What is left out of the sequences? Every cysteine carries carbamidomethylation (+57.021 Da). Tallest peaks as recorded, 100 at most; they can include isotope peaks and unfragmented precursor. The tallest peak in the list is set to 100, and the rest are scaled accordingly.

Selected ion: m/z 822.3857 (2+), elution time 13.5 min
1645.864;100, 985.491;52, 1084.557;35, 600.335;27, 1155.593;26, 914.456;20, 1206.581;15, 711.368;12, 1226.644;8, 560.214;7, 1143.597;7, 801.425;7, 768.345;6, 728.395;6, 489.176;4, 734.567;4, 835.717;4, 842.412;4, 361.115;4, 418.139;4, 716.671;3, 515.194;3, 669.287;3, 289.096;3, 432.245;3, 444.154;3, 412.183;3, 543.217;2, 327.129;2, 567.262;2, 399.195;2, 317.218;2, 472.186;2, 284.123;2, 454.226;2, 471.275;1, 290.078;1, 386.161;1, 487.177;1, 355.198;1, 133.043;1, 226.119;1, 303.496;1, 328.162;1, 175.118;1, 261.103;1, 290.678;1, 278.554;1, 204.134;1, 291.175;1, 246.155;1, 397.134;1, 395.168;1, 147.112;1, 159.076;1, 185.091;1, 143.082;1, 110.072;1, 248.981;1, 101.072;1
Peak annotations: 147.112 y1, 317.218 y3, 432.245 y4, 600.335 y6, 728.395 y7, 914.456 y9, 985.491 y10, 1084.557 y11, 1155.593 y12, 1226.644 y13, 289.096 b3, 418.139 b4, 489.176 b5, 560.214 b6, 711.368 y7-NH3, 101.072 a2, 261.103 a3, 143.082 int AA, 226.119 int QP, 284.123 int PAD, 290.078 int CE, 361.115 int CEA, 412.183 int ADQP, 133.043 C(cam) immonium
Match: AGCEAAVAADQPADVAK (firm)
Molecular formula: C67H110N20O26S; Calculated monoisotopic mass: 1642.7621 Da; Matched intensity: 55%; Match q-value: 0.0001; Observed mass: 1642.757 Da; Stretches of unproven order: A1-C3, A9-D10, P12-A13, V15-A16

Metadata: Organism(s): Chlamydomonas reinhardtii. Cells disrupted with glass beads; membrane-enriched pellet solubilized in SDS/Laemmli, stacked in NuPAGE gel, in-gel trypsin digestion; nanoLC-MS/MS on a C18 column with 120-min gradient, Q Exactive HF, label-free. Proteins were digested with trypsin. Spectrometer: Q Exactive HF.